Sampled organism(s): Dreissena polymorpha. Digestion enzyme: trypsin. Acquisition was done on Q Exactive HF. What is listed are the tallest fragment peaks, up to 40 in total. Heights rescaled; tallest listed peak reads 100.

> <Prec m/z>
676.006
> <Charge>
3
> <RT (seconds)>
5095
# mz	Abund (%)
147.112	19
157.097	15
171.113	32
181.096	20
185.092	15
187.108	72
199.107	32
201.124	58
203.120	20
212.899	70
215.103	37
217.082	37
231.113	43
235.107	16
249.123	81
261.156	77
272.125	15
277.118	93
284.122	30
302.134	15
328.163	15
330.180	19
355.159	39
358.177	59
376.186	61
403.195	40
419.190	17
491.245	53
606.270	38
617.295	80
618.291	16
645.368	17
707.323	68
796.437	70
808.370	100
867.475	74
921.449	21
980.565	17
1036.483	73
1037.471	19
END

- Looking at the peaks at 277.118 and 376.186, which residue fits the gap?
  The gap comes to 99.068. The residue that fits is valine (V), residue mass 99.068.

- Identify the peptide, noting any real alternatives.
  EFVLPTFGVDITTDTENK
Conf.: 0.99

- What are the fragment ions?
  147.112	y1
261.156	y2
491.245	y4
606.270	y5
707.323	y6
808.370	y7
921.449	y8
1036.483	y9
277.118	b2
376.186	b3
358.177	b3-H2O
249.123	a2
157.097	int GV
171.113	int PT-CO
181.096	int PT-H2O
187.108	int VD-CO
199.107	int PT
215.103	int VD
217.082	int TD
272.125	int GVD
403.195	int PTFG
419.190	int FGVD
617.295	int PTFGVD